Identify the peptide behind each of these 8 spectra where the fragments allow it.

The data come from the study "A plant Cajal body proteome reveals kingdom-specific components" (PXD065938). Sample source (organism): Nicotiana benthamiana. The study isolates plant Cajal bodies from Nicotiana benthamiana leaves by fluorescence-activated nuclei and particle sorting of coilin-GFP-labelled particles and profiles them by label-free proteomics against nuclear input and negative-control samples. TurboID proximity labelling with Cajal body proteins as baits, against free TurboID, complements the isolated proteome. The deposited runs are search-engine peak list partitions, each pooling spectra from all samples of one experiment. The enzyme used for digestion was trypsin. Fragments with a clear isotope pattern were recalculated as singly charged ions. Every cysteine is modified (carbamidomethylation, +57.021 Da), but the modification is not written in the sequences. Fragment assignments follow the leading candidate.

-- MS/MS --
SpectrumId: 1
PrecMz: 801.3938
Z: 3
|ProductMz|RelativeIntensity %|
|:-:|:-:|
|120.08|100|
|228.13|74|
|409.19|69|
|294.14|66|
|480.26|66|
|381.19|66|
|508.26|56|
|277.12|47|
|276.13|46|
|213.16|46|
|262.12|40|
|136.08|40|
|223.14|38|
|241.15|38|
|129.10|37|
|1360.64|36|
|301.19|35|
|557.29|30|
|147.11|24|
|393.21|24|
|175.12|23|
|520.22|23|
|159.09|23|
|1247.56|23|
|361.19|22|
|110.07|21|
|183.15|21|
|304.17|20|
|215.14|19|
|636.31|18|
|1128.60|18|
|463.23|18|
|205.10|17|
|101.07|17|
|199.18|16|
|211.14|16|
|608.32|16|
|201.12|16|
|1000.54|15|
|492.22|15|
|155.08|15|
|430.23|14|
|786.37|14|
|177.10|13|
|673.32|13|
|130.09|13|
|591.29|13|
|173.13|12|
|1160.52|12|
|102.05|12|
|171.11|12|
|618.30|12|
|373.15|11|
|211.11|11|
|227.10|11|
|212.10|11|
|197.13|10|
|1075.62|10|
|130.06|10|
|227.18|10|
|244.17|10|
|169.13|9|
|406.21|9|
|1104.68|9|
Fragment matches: 147.11 is y1 +K, 294.14 is y2 +M(+15.99), 393.21 is y3 +V, 786.37 is y6 +TEY, 276.13 is b2 +KM(+15.99), 212.10 is b3++ +F, 129.10 is y1-H2O, 130.09 is y1-NH3, 277.12 is y2-NH3, 492.22 is y8-H2O++, 520.22 is b5-NH3, 101.07 is immonium Q, 102.05 is immonium E, 120.08 is immonium F, 136.08 is immonium Y
Peptide matches:
1) KM(+15.99)FGGPLARCLGPSQTEYVM(+15.99)K 0.90
Molecular formula: C104H168N28O31S3 | Backbone bonds with an ion: 6 of 20 | Protein: Uncharacterized protein (LOC107790280, A0A1S3ZTH8) | Residues: 213-233 | Neutral mass: 2401.160 Da

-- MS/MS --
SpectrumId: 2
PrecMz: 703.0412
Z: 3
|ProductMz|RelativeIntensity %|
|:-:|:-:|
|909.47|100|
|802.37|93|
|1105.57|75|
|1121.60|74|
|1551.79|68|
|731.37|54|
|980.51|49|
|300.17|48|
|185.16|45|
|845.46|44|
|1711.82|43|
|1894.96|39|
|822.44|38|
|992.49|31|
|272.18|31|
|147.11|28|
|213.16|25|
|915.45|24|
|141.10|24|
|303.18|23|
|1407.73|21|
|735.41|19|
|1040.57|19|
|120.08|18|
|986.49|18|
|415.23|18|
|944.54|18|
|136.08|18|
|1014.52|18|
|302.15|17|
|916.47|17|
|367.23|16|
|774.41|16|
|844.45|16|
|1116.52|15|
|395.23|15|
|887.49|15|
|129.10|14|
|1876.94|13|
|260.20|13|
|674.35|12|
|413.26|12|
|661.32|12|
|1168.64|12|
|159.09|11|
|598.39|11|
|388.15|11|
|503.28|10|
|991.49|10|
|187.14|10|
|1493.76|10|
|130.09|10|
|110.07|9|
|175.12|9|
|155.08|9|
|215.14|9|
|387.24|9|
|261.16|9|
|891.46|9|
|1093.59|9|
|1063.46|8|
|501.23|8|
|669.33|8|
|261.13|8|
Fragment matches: 147.11 is y1 +K, 260.20 is y2 +L, 187.14 is y3++ +L, 735.41 is y6 +NM(+15.99)T, 822.44 is y7 +S, 909.47 is y8 +S, 980.51 is y9 +A, 1093.59 is y10 +L, 1894.96 is y19, 213.16 is b2 +VL, 367.23 is b4 +PG, 1014.52 is b11, 129.10 is y1-H2O, 130.09 is y1-NH3, 891.46 is y8-H2O, 1876.94 is y19-H2O, 185.16 is a2, 302.15 is PGF internal, 415.23 is LPGF internal, 120.08 is immonium F
Peptide matches:
1) VLPGFLGGSADLASSNM(+15.99)TLLK 0.99
Molecular formula: C93H155N23O30S | Backbone bonds with an ion: 10 of 20 | Protein: transketolase (LOC104229284, A0A1U7X152) | Residues: 449-469 | Neutral mass: 2106.102 Da

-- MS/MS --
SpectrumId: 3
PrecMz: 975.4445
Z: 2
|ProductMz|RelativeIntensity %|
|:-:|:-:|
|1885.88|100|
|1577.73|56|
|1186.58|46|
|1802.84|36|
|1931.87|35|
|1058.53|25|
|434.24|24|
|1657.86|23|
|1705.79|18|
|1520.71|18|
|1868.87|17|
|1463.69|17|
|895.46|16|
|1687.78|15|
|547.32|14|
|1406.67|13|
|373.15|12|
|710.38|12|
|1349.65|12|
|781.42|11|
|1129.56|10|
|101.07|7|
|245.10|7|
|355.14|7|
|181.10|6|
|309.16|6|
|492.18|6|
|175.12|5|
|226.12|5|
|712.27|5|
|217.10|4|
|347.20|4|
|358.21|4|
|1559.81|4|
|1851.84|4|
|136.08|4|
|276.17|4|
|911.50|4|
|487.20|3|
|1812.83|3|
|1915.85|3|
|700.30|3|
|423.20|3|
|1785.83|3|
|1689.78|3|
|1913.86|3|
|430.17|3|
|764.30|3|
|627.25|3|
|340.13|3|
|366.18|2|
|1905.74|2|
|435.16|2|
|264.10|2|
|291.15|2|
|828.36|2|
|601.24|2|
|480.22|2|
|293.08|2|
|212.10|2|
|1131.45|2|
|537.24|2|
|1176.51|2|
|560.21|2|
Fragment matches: 175.12 is y1 +R, 276.17 is y2 +T, 347.20 is y3 +A, 434.24 is y4 +S, 547.32 is y5 +I, 710.38 is y6 +Y, 781.42 is y7 +A, 895.46 is y8 +N, 1058.53 is y9 +Y, 1129.56 is y10 +A, 1186.58 is y11 +G, 1349.65 is y12 +Y, 1406.67 is y13 +G, 1463.69 is y14 +G, 1520.71 is y15 +G, 1577.73 is y16 +G, 1705.79 is y17 +Q, 1802.84 is y18 +P, 245.10 is b2 +M(+15.99)P, 373.15 is b3 +Q, 430.17 is b4 +G, 487.20 is b5 +G, 601.24 is b7 +GG, 764.30 is b8 +Y, 1687.78 is y17-H2O, 1785.83 is y18-NH3, 181.10 is b2-CH4SO, 309.16 is b3-CH4SO, 355.14 is b3-H2O, 366.18 is b4-CH4SO, 423.20 is b5-CH4SO, 480.22 is b6-CH4SO, 537.24 is b7-CH4SO, 700.30 is b8-CH4SO, 828.36 is b10-CH4SO, 1176.51 is b13-CH4SO, 217.10 is a2, 226.12 is PQ internal, 101.07 is immonium Q, 136.08 is immonium Y
Peptide matches:
1) M(+15.99)PQGGGGYGAYNAYISATR 0.99
Molecular formula: C84H124N24O28S | Backbone bonds with an ion: 18 of 18 | Neutral mass: 1948.874 Da

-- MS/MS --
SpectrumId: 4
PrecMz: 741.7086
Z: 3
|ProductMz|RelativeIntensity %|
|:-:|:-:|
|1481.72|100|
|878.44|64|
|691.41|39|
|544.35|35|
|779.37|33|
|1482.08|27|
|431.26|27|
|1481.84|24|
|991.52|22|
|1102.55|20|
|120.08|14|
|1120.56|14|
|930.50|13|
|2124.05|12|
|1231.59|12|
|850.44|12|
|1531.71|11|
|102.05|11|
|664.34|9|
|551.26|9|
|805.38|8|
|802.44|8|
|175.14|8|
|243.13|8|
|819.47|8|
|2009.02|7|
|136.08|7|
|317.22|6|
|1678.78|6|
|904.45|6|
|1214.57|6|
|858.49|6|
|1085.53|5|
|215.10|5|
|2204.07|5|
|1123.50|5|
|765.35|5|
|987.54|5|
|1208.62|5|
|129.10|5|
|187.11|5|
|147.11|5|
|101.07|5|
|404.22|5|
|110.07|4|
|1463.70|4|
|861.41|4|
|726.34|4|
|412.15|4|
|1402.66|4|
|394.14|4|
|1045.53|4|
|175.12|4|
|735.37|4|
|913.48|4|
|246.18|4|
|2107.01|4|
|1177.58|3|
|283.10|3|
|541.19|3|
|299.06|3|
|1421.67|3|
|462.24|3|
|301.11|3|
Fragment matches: 147.11 is y1 +K, 858.49 is y7, 987.54 is y8 +E, 2009.02 is y17, 2124.05 is y18 +D, 215.10 is b2 +VD, 1123.50 is b10, 129.10 is y1-H2O, 2107.01 is y18-NH3, 187.11 is a2, 101.07 is immonium Q, 102.05 is immonium E, 110.07 is immonium H
Peptide matches:
1) VDDQDTHIAQLEEENLILK 0.90
Molecular formula: C95H155N25O36 | Backbone bonds with an ion: 6 of 18 | Neutral mass: 2222.104 Da

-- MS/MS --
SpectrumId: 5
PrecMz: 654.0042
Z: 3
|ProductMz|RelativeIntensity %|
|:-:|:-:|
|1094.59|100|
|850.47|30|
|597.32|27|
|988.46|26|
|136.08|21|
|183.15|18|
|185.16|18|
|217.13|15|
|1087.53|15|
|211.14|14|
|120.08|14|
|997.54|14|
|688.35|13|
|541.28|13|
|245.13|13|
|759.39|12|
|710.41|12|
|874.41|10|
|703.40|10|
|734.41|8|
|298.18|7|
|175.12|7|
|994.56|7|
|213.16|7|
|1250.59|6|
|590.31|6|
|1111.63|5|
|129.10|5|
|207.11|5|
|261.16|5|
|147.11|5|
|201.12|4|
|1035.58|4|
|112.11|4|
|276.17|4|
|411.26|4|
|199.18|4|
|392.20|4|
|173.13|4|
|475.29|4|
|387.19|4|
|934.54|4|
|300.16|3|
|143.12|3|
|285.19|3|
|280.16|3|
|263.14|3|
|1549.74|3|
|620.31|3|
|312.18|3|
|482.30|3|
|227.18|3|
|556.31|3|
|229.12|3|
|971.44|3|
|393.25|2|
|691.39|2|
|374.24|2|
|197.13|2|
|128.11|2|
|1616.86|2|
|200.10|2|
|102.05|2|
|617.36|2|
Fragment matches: 175.12 is y1 +R, 276.17 is y2 +T, 617.36 is y5 +LID, 1111.63 is y9, 556.31 is y9++, 227.18 is b2 +IL, 199.18 is a2, 120.08 is immonium F
Peptide matches:
1) ILM(+15.99)DSCLPFIHLIDTR 0.90
Molecular formula: C87H142N22O25S2 | Backbone bonds with an ion: 5 of 15 | Neutral mass: 1958.991 Da

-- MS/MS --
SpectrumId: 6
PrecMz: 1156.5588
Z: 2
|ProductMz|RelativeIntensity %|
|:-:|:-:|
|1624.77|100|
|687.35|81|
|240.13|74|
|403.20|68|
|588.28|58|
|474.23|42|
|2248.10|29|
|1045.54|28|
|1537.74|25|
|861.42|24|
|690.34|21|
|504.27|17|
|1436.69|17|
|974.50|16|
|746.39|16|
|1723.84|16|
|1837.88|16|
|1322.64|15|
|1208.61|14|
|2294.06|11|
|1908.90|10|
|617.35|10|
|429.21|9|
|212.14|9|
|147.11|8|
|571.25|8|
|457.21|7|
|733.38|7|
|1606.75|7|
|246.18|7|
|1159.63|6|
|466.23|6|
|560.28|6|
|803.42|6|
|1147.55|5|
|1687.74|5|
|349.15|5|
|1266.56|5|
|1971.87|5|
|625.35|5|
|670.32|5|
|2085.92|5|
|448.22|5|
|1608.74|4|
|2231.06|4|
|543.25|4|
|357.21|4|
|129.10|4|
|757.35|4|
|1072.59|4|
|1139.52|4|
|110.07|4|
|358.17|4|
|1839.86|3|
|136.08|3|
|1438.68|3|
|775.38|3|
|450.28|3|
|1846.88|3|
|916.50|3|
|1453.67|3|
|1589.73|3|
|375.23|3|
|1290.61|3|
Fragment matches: 147.11 is y1 +K, 690.34 is y7, 803.42 is y8 +L, 916.50 is y9 +I, 1072.59 is y11 +GV, 1159.63 is y12 +S, 129.10 is y1-H2O, 1147.55 is parent-H2O++
Peptide matches:
1) GSNDEGM(+15.99)LSFVSGVILPSSNTGK 0.80
2) LLNHFSM(+15.99)YGEIEEGPLGFDK 0.05
More than one peptide fits the precursor and some of the fragments.
Neutral mass: 2311.103 Da

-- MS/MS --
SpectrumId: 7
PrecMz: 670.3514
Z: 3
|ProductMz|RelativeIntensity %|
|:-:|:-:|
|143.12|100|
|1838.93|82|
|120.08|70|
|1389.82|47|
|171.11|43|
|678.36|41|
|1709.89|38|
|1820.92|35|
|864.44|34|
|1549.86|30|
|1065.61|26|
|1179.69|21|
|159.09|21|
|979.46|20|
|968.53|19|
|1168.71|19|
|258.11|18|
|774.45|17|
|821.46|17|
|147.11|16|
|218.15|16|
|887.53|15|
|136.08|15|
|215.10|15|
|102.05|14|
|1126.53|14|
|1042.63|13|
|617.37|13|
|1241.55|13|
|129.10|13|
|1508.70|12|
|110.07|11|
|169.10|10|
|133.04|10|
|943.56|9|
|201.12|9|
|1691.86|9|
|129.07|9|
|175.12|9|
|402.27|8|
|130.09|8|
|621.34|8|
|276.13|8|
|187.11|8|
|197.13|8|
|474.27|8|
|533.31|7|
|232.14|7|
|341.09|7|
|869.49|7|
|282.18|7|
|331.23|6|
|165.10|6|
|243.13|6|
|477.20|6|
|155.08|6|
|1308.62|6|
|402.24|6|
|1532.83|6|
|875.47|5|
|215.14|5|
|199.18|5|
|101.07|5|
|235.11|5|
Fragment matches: 147.11 is y1 +K, 218.15 is y2 +A, 331.23 is y3 +L, 402.27 is y4 +A, 943.56 is y8, 1042.63 is y9 +V, 1179.69 is y10 +H, 1389.82 is y12 +PL, 1549.86 is y13 +C, 1709.89 is y14 +C, 1838.93 is y15 +E, 171.11 is b2 +AV, 129.10 is y1-H2O, 130.09 is y1-NH3, 201.12 is y2-NH3, 1532.83 is y13-NH3, 1820.92 is y15-H2O, 143.12 is a2, 215.14 is EL-CO internal, 243.13 is EL internal, 102.05 is immonium E, 110.07 is immonium H, 133.04 is immonium C(cam), 159.09 is immonium W
Peptide matches:
1) AVECCPLHVELWLALAK 0.99
Molecular formula: C91H145N23O24S2 | Backbone bonds with an ion: 11 of 16 | Neutral mass: 2008.032 Da

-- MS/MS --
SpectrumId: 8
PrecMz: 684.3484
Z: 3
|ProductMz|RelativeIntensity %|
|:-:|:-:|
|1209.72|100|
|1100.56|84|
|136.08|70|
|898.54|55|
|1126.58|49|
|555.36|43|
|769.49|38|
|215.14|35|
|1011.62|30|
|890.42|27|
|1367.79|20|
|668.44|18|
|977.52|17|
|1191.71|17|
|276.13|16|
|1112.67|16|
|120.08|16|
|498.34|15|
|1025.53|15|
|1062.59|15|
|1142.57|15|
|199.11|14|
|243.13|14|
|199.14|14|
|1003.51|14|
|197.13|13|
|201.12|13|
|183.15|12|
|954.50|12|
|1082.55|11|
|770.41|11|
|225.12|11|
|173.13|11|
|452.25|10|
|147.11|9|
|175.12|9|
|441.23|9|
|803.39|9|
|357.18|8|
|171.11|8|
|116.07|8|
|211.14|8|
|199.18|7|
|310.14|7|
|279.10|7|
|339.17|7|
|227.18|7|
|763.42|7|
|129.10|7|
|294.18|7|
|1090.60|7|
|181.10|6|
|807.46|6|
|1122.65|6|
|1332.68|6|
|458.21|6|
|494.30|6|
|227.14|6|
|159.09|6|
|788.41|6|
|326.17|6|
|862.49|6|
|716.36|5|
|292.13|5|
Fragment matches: 147.11 is y1 +K, 452.25 is y4 +FGT, 716.36 is y6 +YT, 803.39 is y7 +S, 890.42 is y8 +S, 1003.51 is y9 +L, 1100.56 is y10 +P, 201.12 is b2 +VT, 788.41 is b8, 129.10 is y1-H2O, 116.07 is y2-NH3++, 1082.55 is y10-H2O, 357.18 is b4-H2O, 770.41 is b8-H2O, 173.13 is a2, 120.08 is immonium F, 136.08 is immonium Y
Peptide matches:
1) VTSSVVNTYPLSSYTFGTK 0.99
Molecular formula: C93H143N21O31 | Backbone bonds with an ion: 9 of 18 | Protein: Pre-mRNA cleavage factor Im 25 kDa subunit (LOC104246755, A0A1U7Y9Y6) | Residues: 2-20 | Neutral mass: 2050.023 Da